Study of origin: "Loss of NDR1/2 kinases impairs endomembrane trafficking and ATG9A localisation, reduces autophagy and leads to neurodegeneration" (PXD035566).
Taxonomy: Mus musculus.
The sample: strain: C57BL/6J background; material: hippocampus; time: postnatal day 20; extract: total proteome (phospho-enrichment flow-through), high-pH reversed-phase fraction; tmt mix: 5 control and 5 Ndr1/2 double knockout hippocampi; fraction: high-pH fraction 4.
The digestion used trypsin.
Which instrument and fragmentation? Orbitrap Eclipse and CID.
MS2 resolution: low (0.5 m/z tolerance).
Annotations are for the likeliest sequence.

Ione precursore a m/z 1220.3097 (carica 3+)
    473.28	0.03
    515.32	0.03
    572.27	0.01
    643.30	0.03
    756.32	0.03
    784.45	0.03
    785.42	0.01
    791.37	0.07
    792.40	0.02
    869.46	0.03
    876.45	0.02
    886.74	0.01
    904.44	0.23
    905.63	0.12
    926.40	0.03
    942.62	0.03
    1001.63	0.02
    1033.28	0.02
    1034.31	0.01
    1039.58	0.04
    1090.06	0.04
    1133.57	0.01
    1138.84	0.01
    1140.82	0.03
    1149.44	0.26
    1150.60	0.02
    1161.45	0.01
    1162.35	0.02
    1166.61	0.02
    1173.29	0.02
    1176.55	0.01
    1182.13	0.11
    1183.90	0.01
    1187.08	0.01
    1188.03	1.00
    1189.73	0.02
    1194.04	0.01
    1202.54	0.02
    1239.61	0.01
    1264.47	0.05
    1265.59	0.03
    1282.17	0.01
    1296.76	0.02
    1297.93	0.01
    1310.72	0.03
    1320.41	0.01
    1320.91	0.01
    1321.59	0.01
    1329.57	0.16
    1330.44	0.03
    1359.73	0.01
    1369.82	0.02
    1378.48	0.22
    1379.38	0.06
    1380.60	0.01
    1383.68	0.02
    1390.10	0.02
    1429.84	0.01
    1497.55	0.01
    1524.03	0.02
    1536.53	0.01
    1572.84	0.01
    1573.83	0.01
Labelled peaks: {"y2 +PK(tmt)": 473.28, "y5 +PLT": 784.45, "y7 +GT": 942.62, "y11": 1296.76, "y20^2": 1149.44, "y23^2 +PPS(ph)": 1329.57, "y24^2 +P": 1378.48, "b3 +(tmt)-GLD": 515.32, "b5 +FE": 791.37, "b6 +I": 904.44, "b19^2": 1182.13, "b17-H3PO4^2": 1033.28, "b18-H3PO4^2": 1090.06, "prec-H3PO4^3": 1188.03, "y5 iso1": 785.42, "b5 iso1": 792.40, "b6 iso1": 905.63, "y11 iso1": 1297.93}
Best match: (tmt)-GLDFEIPPPS(ph)PPLNLHELSGPAEGTPLTPK(tmt), likely, 80%; or another sequence or form, unlikely, 20%
Measured neutral mass: 3657.907 Da